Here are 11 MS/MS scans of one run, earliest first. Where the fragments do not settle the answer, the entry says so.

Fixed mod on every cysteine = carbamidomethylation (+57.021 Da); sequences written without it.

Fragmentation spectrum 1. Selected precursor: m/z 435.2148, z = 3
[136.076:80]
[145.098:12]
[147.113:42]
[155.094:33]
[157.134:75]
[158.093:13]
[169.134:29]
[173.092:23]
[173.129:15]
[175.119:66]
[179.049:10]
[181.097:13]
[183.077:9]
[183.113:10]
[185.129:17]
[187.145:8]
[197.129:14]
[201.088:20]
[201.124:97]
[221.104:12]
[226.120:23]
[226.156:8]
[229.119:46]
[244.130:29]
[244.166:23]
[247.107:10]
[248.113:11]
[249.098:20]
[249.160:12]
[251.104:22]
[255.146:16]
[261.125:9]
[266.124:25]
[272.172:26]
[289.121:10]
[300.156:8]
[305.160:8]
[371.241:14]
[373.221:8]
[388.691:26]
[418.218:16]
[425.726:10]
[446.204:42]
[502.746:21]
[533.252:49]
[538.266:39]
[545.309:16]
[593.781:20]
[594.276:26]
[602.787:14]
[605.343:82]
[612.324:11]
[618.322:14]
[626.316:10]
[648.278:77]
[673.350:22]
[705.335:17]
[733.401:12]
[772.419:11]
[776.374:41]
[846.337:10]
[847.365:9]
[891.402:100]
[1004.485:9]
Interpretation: VEALDKDCTPR (0.75); else another sequence or form (0.25)
Marked peaks: internal-AL-CO (157.13); y1-NH3 (158.09); internal-EA-CO (173.09); y1 (175.12); internal-EA-H2O (183.08); internal-AL (185.13); internal-EA (201.09); a2 (201.12); b2 (229.12); internal-DK (244.13); y2-NH3 (255.15); y2 (272.17); b3 (300.16); y3 (373.22); y6^2 (388.69); y7^2 (446.20); y8^2 (502.75); y4 (533.25); y9^2 (538.27); y10-H2O^2 (593.78); y10-NH3^2 (594.28); y10^2 (602.79); y5 (648.28); y6 (776.37); y7 (891.40); y8 (1004.49)

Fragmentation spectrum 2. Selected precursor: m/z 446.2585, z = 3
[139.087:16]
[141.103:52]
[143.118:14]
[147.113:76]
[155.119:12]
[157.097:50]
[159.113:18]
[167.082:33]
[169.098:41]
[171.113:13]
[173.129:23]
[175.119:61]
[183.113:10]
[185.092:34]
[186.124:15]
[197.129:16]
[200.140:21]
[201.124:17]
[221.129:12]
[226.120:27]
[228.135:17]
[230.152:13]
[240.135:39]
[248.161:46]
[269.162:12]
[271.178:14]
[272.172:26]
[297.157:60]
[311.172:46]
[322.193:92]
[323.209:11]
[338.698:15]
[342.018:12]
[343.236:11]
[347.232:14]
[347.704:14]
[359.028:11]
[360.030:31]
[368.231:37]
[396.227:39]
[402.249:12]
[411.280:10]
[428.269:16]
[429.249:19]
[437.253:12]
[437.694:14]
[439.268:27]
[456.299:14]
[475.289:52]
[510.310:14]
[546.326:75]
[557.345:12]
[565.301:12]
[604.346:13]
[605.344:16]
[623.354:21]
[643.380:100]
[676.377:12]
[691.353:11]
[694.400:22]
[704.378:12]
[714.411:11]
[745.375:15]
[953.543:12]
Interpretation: (+42.01)-AAAKPAAAPAGAVTK (0.85); else another sequence or form (0.15)
Marked peaks: internal-PA-CO (141.10); internal-AV-CO (143.12); y1 (147.11); a2 (157.10); b2-H2O (167.08); internal-PA (169.10); internal-AV (171.11); b2 (185.09); internal-AK (200.14); y4-NH3^2 (201.12); internal-PAG (226.12); a3 (228.14); y2-H2O (230.15); internal-PAA (240.14); y2 (248.16); internal-AAK (271.18); internal-APAG (297.16); internal-PAAA (311.17); y7^2 (322.19); y3 (347.23); internal-AAKP (368.23); b9^2 (396.23); y5 (475.29); y6 (546.33); b7-H2O (605.34); b7 (623.35); y7 (643.38); b8-H2O (676.38); y8 (714.41); y11 (953.54)

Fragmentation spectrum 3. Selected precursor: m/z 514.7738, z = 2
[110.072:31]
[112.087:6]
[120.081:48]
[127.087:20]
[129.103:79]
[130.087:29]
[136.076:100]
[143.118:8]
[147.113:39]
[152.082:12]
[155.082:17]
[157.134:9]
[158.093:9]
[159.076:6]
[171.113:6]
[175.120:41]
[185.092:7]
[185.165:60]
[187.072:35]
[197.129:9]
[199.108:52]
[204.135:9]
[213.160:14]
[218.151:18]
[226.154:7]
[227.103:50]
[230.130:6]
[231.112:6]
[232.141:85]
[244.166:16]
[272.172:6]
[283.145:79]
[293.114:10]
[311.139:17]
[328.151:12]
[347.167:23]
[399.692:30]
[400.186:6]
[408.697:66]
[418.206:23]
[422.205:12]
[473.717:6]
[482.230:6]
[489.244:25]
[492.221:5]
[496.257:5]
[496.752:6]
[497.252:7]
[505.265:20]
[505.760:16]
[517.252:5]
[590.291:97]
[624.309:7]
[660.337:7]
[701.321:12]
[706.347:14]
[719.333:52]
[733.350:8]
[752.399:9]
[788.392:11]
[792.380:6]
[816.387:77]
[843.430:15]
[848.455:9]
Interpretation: VLPETAAN(+0.98)GR (0.99)
Marked peaks: imm. R-NH3 (112.09); y1-NH3 (158.09); internal-AN(+0.98)-CO (159.08); y1 (175.12); a2 (185.17); internal-AN(+0.98) (187.07); internal-PE-CO (199.11); b2 (213.16); internal-PE (227.10); y2 (232.14); internal-PET (328.15); y3 (347.17); y8-H2O^2 (399.69); y8-NH3^2 (400.19); y8^2 (408.70); y4 (418.21); y5 (489.24); y6 (590.29); y7-H2O (701.32); y7 (719.33); y8 (816.39)

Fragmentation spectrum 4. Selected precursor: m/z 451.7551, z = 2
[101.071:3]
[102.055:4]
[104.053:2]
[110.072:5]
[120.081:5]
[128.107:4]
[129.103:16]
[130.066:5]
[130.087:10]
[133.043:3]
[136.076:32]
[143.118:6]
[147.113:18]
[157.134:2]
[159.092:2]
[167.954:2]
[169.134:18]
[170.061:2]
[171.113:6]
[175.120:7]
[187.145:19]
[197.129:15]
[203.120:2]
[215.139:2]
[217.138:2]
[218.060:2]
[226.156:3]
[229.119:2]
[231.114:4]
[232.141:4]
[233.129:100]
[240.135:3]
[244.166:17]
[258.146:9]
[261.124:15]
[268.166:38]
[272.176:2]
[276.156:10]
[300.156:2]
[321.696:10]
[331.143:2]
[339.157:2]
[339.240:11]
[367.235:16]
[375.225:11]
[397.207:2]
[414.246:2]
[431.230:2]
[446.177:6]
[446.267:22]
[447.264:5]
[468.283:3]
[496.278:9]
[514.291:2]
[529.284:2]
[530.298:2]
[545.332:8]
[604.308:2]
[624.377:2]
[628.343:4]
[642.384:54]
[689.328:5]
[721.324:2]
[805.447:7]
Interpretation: PYPVAVEK (0.99)
Marked peaks: imm. E (102.06); y1-H2O (129.10); y1-NH3 (130.09); imm. Y (136.08); internal-VA-CO (143.12); y1 (147.11); internal-PV-CO (169.13); internal-VA (171.11); internal-PV (197.13); internal-VE (229.12); a2 (233.13); y2-H2O (258.15); b2 (261.12); internal-PVA (268.17); y2 (276.16); internal-AVE (300.16); y6^2 (321.70); internal-PVAV (367.24); y3 (375.23); internal-YPVA (431.23); y4 (446.27); internal-PVAVE (496.28); y5 (545.33); y6-H2O (624.38); y6 (642.38); y7 (805.45)

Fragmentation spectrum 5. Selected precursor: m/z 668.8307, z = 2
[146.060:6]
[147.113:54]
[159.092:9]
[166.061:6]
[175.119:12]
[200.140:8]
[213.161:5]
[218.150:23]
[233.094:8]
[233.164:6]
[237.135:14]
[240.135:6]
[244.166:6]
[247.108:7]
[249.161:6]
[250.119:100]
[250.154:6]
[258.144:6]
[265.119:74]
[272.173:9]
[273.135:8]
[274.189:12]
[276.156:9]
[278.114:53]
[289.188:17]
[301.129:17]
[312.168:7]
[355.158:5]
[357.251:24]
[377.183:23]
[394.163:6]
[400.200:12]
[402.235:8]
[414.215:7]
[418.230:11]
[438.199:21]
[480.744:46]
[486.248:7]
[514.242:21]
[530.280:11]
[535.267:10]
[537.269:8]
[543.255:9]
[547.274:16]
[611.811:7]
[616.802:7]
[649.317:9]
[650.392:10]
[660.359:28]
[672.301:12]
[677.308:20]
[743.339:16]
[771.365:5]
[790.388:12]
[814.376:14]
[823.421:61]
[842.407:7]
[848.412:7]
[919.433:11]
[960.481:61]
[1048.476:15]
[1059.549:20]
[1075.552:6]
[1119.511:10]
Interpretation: NYVHYIEEAAK (0.75); else another sequence or form (0.25)
Marked peaks: y1 (147.11); y2-H2O (200.14); y2 (218.15); internal-VH (237.14); a2 (250.12); internal-HY-CO (273.14); b2 (278.11); y3 (289.19); internal-HY (301.13); b3 (377.18); internal-YVH (400.20); internal-HYI (414.22); y4 (418.23); y8^2 (480.74); a4 (486.25); b4 (514.24); y9^2 (530.28); internal-HYIE (543.26); y5 (547.27); y10^2 (611.81); y6 (660.36); b5 (677.31); b6 (790.39); y7 (823.42); b7 (919.43); y8 (960.48); b8 (1048.48); y9 (1059.55); b9 (1119.51)

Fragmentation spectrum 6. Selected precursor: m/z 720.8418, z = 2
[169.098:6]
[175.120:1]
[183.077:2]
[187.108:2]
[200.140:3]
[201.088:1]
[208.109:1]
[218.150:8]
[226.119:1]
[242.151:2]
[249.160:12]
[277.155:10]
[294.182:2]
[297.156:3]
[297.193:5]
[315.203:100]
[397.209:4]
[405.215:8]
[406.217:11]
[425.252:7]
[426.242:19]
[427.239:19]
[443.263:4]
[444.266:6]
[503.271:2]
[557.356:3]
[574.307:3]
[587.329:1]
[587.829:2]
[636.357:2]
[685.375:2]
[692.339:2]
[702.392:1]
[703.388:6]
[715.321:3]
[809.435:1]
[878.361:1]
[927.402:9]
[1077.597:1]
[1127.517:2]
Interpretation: (+42.01)-ASITVPDCPGPER (0.40); else another sequence or form (0.60)
Marked peaks: y1 (175.12); b2-H2O (183.08); b2 (201.09); b4-H2O (397.21); y6 (715.32); y8 (927.40); y10 (1127.52)

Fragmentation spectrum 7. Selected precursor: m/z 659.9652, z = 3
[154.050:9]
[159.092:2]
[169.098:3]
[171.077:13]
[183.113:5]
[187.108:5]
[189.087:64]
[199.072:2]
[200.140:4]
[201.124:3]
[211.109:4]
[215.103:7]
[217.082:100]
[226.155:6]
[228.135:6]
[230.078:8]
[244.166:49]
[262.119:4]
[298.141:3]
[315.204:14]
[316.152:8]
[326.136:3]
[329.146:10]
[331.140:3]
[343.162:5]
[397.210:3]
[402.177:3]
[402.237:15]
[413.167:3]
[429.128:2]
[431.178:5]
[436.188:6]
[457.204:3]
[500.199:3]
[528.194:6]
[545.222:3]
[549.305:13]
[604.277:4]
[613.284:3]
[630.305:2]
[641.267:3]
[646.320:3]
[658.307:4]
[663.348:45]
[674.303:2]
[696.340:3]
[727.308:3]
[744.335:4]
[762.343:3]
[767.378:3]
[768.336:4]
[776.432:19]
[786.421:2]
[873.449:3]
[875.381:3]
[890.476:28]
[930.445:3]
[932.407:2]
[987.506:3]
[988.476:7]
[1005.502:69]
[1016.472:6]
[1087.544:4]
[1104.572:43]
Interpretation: LNDVDCSDKYAFICEK isolated at M+1 (0.90)
Marked peaks: a2 (200.14); b2-NH3 (211.11); b2 (228.14); b3-NH3 (326.14); b3 (343.16); y3 (436.19); y5 (696.34); b13-H2O^2 (762.34); y6 (767.38); y12^2 (768.34); y14^2 (875.38); y7 (930.45); y15^2 (932.41)

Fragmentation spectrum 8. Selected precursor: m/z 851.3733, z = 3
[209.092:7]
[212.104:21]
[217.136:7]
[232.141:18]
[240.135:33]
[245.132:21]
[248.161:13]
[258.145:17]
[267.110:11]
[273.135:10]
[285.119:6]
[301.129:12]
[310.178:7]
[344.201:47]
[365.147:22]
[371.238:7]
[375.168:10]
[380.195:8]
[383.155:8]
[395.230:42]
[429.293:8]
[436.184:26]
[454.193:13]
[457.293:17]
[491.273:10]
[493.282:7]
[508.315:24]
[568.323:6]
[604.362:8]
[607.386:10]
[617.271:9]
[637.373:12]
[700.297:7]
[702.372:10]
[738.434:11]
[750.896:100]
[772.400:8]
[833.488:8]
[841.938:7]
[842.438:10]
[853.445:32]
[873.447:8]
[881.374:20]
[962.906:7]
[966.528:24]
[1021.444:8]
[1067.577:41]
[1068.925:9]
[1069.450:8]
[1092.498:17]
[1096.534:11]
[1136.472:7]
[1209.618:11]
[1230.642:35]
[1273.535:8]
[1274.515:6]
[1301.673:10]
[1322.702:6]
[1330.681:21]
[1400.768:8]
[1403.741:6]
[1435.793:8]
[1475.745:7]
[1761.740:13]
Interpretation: GSIASPNYPNNYHDFQECFYK isolated at M+1 (0.90)
Marked peaks: b3-H2O (240.14); b3 (258.15); y2 (310.18); y5-NH3^2 (365.15); y4 (617.27); y13^2 (881.37); y14^2 (962.91); y7 (1021.44); y8 (1136.47); y9 (1273.54); y13 (1761.74)

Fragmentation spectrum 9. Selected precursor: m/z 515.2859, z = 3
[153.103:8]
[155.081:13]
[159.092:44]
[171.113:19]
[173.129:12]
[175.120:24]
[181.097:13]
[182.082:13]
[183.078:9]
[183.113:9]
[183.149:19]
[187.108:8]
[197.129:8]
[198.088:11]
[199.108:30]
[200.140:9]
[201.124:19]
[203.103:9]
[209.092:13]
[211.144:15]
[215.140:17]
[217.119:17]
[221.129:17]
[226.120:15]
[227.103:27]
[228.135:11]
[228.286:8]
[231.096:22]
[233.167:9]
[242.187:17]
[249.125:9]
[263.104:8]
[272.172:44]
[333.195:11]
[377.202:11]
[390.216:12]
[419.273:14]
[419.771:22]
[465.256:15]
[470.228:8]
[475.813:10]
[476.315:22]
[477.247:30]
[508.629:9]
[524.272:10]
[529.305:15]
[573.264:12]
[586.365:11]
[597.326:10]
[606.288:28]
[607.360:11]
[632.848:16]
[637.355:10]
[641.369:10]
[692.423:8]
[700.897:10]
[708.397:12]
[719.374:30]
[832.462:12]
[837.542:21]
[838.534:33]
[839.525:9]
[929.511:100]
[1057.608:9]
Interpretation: (+42.01)-TTELKPLLESGWK (0.85); else another sequence or form (0.15)
Marked peaks: imm. W (159.09); a2 (217.12); b2-H2O (227.10); y2 (333.20); y3 (390.22); y8^2 (465.26); y4 (477.25); y9^2 (529.31); b5-H2O (597.33); y5 (606.29); y11-H2O^2 (641.37); y12^2 (700.90); y6 (719.37); y7 (832.46); y8 (929.51); y9 (1057.61)

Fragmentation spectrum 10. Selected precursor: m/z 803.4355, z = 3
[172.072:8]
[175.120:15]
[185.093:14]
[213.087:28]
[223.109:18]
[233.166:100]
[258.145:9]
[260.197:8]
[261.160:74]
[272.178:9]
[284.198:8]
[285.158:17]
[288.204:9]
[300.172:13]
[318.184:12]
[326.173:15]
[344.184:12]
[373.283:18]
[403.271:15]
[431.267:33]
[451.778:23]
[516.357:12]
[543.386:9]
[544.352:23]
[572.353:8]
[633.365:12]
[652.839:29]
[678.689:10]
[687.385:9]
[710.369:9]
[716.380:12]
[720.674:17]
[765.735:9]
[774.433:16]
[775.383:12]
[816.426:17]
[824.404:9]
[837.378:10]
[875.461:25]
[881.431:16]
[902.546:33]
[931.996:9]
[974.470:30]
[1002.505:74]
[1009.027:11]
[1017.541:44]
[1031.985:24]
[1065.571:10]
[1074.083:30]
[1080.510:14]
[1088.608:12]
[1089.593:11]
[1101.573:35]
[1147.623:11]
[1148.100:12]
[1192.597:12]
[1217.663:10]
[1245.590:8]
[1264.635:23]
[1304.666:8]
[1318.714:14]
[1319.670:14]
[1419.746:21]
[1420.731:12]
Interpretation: IFIGNLSDKTTEADLRPLFEK isolated at M+1 (0.99)
Marked peaks: internal-GN (172.07); a2 (233.17); y2-H2O (258.15); b2 (261.16); internal-IGN (285.16); internal-FIG (318.18); a4 (403.27); b4 (431.27); y7^2 (451.78); y5 (633.37); y18^3 (678.69); y12^2 (710.37); y19^3 (716.38); y13^2 (774.43); y15^2 (875.46); y7 (902.55); y16^2 (932.00); y18-NH3^2 (1009.03); y18^2 (1017.54); y19-NH3^2 (1065.57); y19^2 (1074.08); y9 (1088.61); b10 (1089.59); y20^2 (1147.62); y10 (1217.66); y11 (1318.71); b12 (1319.67); y12 (1419.75)

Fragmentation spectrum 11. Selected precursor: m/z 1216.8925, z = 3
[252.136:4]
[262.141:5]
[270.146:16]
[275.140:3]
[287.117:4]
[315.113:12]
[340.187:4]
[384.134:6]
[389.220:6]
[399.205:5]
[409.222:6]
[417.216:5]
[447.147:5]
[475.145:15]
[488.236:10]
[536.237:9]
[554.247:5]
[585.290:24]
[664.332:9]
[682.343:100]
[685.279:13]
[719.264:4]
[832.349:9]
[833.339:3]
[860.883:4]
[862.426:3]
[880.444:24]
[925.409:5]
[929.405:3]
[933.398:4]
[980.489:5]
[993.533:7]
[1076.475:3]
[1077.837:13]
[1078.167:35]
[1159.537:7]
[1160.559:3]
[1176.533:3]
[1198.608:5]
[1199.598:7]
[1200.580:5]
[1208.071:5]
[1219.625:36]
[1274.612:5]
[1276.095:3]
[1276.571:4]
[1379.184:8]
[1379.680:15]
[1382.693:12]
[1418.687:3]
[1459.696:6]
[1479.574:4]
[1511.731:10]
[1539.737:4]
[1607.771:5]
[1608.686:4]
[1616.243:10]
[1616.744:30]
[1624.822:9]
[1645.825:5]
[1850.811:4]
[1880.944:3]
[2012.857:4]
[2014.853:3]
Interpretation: TAPFPGCCPIFTCEEGAKLEYPELPTPPPEDK isolated at M+1 (0.90)
Marked peaks: b3-H2O (252.14); y2 (262.14); b3 (270.15); internal-PGC (315.11); internal-PEL (340.19); a4 (389.22); b4-H2O (399.21); b4 (417.22); internal-PGCC (475.15); y4 (488.24); internal-PPPED (536.24); y5 (585.29); y6-H2O (664.33); y6 (682.34); internal-PGCCPI (685.28); internal-PFPGCC (719.26); y8-H2O (862.43); y8 (880.44); y9 (993.53); y21^2 (1200.58); y11 (1219.63); y24^2 (1379.18); y24^2 iso1 (1379.68); y12 (1382.69); y13 (1511.73); y28^2 (1616.24); y28^2 iso1 (1616.74); y14 (1624.82)

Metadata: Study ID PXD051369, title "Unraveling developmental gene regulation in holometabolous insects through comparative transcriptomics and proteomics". The biological source of the sample is Bombyx mori. Digestion protease: trypsin. Data were collected with HCD fragmentation on Orbitrap Exploris 480.